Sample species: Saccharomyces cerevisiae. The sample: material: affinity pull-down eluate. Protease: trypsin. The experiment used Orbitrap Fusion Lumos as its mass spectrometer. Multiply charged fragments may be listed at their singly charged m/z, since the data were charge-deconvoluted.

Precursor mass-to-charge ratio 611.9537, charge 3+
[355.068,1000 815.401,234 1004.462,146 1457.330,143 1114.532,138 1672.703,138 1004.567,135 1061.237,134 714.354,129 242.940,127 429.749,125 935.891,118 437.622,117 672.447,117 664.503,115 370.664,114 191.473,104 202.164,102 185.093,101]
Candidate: EAETTSTGEITTNNHTK
Estimated probability: 0.60
Observed mass: 1832.839 Da
Marked peaks: 714.354: y6+ | 815.401: y7+ | 1114.532: y10+